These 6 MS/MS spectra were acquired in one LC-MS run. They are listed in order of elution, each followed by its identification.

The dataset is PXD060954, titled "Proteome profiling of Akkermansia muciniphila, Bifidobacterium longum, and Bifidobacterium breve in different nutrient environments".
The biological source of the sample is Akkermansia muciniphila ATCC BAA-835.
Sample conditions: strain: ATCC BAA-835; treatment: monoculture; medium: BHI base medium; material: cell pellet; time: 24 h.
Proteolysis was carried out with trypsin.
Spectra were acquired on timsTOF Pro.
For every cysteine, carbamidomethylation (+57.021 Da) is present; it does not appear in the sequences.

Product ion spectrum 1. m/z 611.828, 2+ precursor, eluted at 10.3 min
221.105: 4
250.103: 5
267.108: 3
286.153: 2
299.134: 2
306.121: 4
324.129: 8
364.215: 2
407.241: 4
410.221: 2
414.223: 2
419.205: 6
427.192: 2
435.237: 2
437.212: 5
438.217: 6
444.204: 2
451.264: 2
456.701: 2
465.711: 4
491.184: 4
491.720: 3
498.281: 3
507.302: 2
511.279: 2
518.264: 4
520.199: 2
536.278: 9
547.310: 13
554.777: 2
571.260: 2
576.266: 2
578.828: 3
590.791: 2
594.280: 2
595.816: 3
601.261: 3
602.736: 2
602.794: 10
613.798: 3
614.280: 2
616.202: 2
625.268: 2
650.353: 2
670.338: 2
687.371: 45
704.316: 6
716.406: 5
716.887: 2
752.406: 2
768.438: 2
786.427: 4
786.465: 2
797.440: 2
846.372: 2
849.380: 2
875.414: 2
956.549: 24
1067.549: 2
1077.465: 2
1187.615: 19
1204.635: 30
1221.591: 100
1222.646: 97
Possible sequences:
1) EHGIVPQTVSR (almost certain)
Intensity explained: 44% | Cleavages seen: 5 of 10 | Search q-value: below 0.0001 | From protein: UvrABC system protein B (uvrB, B2ULI9) | Measured neutral mass: 1221.641 Da
Peaks accounted for:
687.371 y6
956.549 y9
547.310 y10^2
267.108 b2
324.129 b3
437.212 b4
536.278 b5
768.438 y7-H2O
306.121 b3-H2O
419.205 b4-H2O
518.264 b5-H2O
1222.646 prec
407.241 int(HGIV)

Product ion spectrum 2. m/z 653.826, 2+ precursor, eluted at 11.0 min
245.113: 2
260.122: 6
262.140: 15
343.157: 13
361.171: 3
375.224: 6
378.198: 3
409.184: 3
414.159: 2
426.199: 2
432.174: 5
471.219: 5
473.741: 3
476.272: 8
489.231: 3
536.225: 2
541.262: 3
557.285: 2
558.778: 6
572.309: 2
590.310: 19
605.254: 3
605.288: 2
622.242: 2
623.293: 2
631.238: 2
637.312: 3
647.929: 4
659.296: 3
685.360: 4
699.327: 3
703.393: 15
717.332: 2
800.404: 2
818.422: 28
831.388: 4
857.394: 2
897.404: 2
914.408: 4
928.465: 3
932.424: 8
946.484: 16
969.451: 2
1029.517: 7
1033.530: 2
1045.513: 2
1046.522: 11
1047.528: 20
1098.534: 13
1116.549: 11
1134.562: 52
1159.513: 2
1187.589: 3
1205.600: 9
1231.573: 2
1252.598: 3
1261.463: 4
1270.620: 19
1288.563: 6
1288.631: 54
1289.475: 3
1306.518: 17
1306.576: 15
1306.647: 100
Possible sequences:
1) TASTQDLNTLKD (almost certain)
Intensity explained: 66% | Cleavages seen: 10 of 11 | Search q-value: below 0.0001 | From protein: NADH-quinone oxidoreductase subunit K (nuoK, B2ULY3) | Measured neutral mass: 1305.637 Da
Peaks accounted for:
262.140 y2
375.224 y3
476.272 y4
590.310 y5
703.393 y6
818.422 y7
946.484 y8
473.741 y8^2
1047.528 y9
1134.562 y10
1205.600 y11
260.122 b3
361.171 b4
489.231 b5
717.332 b7
831.388 b8
932.424 b9
1045.513 b10
245.113 y2-NH3
572.309 y5-H2O
800.404 y7-H2O
928.465 y8-H2O
1029.517 y9-H2O
1116.549 y10-H2O
558.778 y10-H2O^2
1187.589 y11-H2O
343.157 b4-H2O
471.219 b5-H2O
699.327 b7-H2O
914.408 b9-H2O
1306.647 prec
432.174 int(STQD)

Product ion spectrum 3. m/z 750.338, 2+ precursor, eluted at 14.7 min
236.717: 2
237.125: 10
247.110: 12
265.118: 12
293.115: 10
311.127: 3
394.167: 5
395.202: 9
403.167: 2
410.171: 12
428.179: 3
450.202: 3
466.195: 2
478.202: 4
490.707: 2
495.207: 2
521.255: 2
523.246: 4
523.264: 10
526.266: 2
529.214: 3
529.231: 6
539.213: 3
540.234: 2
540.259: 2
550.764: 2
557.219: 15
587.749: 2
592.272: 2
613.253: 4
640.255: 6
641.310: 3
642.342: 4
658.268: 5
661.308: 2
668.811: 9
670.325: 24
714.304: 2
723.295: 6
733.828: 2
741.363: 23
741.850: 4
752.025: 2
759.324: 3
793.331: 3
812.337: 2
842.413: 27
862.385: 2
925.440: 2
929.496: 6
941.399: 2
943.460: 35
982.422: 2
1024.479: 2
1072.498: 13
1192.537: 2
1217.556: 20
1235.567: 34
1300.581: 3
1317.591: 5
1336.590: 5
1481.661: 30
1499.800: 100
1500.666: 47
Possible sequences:
1) YTYETTAFQGYR (highly likely)
Intensity explained: 51% | Cleavages seen: 9 of 11 | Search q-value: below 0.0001 | From protein: Uncharacterized protein (Amuc_1718, B2UMI0) | Measured neutral mass: 1498.661 Da
Peaks accounted for:
395.202 y3
523.264 y4
670.325 y5
741.363 y6
842.413 y7
943.460 y8
1072.498 y9
1235.567 y10
1336.590 y11
668.811 y11^2
265.118 b2
428.179 b3
557.219 b4
658.268 b5
759.324 b6
925.440 y8-H2O
1217.556 y10-H2O
247.110 b2-H2O
410.171 b3-H2O
539.213 b4-H2O
640.255 b5-H2O
812.337 b7-H2O
237.125 a2
495.207 int(TYET)

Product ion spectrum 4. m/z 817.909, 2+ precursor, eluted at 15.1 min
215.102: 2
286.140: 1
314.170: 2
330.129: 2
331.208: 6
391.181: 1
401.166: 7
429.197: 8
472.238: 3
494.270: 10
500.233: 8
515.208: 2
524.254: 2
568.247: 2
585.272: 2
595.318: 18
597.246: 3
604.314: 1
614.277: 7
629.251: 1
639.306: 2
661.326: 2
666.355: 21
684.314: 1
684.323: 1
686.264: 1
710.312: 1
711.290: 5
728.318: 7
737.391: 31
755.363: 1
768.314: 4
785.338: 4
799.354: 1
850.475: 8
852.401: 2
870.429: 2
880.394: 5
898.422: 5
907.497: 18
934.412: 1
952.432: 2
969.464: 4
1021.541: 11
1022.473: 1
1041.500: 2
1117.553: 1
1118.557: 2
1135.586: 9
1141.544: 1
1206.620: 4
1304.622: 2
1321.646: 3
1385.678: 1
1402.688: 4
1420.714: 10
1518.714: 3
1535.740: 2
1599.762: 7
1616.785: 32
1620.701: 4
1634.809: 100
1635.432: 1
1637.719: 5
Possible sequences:
1) VDVDANNGLAATYGVR (almost certain)
Intensity explained: 79% | Cleavages seen: 13 of 15 | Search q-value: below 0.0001 | From protein: Thioredoxin (Amuc_0691, B2UPZ3) | Measured neutral mass: 1633.803 Da
Peaks accounted for:
331.208 y3
494.270 y4
595.318 y5
666.355 y6
737.391 y7
850.475 y8
907.497 y9
1021.541 y10
1135.586 y11
1206.620 y12
1321.646 y13
661.326 y13^2
1420.714 y14
1535.740 y15
215.102 b2
314.170 b3
429.197 b4
500.233 b5
614.277 b6
728.318 b7
785.338 b8
898.422 b9
969.464 b10
1141.544 b12
1118.557 y11-NH3
1518.714 y15-NH3
597.246 b6-NH3
710.312 b7-H2O
711.290 b7-NH3
768.314 b8-NH3
952.432 b10-NH3
472.238 a5
870.429 a9
1634.809 prec
286.140 int(VDA)
330.129 int(DVD)
401.166 int(DVDA)

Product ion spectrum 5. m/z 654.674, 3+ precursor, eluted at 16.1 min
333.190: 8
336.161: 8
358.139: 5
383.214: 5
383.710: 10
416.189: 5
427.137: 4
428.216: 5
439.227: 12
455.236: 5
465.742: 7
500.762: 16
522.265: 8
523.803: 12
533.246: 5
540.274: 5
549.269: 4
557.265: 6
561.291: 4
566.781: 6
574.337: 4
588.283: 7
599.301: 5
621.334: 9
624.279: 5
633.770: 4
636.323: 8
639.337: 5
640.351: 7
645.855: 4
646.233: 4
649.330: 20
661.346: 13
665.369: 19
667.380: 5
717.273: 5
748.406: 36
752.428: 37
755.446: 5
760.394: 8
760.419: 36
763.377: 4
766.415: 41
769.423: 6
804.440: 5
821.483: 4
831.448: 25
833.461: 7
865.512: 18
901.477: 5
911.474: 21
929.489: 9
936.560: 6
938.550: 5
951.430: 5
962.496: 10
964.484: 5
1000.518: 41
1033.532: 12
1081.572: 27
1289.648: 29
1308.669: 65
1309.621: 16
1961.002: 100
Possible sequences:
1) NRPSPLTYAMAVDVDGKK (highly likely)
Intensity explained: 38% | Cleavages seen: 8 of 17 | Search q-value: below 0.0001 | From protein: Redoxin domain protein (Amuc_0260, B2UMF4) | Measured neutral mass: 1961.000 Da
Peaks accounted for:
661.346 y6
760.419 y7
831.448 y8
962.496 y9
1033.532 y10
649.330 y12^2
455.236 b4
665.369 b6
333.190 b6^2
766.415 b7
383.710 b7^2
929.489 b8
1000.518 b9
500.762 b9^2
748.406 b7-H2O
911.474 b8-H2O

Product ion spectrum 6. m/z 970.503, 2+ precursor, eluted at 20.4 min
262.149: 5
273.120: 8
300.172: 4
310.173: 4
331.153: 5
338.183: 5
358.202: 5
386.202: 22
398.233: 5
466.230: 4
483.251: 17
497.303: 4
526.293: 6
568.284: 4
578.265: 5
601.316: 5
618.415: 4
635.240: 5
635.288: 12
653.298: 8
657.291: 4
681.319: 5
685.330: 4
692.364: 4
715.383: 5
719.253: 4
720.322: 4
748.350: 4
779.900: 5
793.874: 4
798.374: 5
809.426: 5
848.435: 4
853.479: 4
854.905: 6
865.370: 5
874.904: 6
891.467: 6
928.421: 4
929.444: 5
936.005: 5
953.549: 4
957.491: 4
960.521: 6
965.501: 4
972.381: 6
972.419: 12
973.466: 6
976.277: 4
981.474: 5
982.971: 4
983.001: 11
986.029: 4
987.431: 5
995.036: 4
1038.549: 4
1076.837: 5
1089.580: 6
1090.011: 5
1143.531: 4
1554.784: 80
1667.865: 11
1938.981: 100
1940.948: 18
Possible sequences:
1) ASNIPPDADVIVIGNAMSR (highly likely)
Intensity explained: 33% | Cleavages seen: 8 of 18 | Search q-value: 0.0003 | From protein: UDP-N-acetylmuramate (Amuc_0681, B2UPY3) | Measured neutral mass: 1938.991 Da
Peaks accounted for:
262.149 y2
578.265 y5
635.288 y6
960.521 y9
1554.784 y15
1667.865 y16
891.467 y17^2
273.120 b3
386.202 b4
483.251 b5
466.230 b5-NH3
748.350 b8-H2O